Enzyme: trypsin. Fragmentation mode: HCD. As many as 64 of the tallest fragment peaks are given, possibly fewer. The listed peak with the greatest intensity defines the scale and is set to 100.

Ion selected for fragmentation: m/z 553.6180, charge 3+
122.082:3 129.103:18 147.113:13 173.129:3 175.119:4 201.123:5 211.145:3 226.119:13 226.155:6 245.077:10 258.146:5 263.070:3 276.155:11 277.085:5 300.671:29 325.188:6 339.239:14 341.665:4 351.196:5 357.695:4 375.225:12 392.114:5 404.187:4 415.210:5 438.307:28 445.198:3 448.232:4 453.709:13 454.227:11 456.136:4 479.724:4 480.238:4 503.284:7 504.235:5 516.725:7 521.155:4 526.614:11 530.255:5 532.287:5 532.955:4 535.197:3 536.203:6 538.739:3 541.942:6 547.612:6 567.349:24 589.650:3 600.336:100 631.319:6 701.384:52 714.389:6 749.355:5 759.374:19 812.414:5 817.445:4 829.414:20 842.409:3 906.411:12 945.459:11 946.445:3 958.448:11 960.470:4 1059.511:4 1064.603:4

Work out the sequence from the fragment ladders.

For the precursor at m/z 553.6180 in charge state 3+, the neutral mass is 1657.832 Da.

y series from the C-terminal end, starting value H2O + H+ (19.018):
y1 147.113: +128.095 = K
y2 276.155: +129.042 = E
y3 375.225: +99.070 = V
y4 503.284: +128.059 = Q
y5 600.336: +97.052 = P
y6 701.384: +101.048 = T
y8 945.459: +244.075 = possibly D + E, or M(+15.99) + P (order not shown)
The last y ion falls 713.38 short of MH+, which corresponds to unidentified residues

b-ion ladder, read starting at the N-terminus, from a single proton (1.007):
b2 226.155: +225.148 = possibly K + P (order not shown)
b3 339.239: +113.084 = L/I
b4 438.307: +99.068 = V
b5 567.349: +129.042 = E
b6 714.389: +147.040 = M(+15.99)
b7 829.414: +115.025 = D
b8 958.448: +129.034 = E
b9 1059.511: +101.063 = T

These steps get as far as {225.148}LVEM[Oxidation]DETPQVEK, leaving the gaps open. L = Leu or Ile.

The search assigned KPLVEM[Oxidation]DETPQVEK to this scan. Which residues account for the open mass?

The gap of 225.148 is KP, calculated 225.148.
Total: 1657.823 Da calculated, 1657.832 Da from the precursor.

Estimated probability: 99%
Fragment assignments:
m/z 129.103: y1-H2O
m/z 147.113: y1
m/z 211.145: b4-NH3++
m/z 226.119: int PQ
m/z 226.155: b2
m/z 245.077: int DE
m/z 258.146: y2-H2O
m/z 263.070: int M[Oxidation]D
m/z 276.155: y2
m/z 277.085: int EM[Oxidation]
m/z 300.671: y5++
m/z 325.188: int PQV
m/z 339.239: b3
m/z 351.196: y6++
m/z 357.695: b6++
m/z 375.225: y3
m/z 392.114: int EM[Oxidation]D
m/z 415.210: b7++
m/z 438.307: b4
m/z 454.227: int PQVE
m/z 479.724: b8++
m/z 503.284: y4
m/z 521.155: int EM[Oxidation]DE
m/z 530.255: b9++
m/z 547.612: precursor-H2O+++
m/z 567.349: b5
m/z 600.336: y5
m/z 701.384: y6
m/z 714.389: b6
m/z 812.414: y7-H2O
m/z 829.414: b7
m/z 945.459: y8
m/z 958.448: b8
m/z 1059.511: b9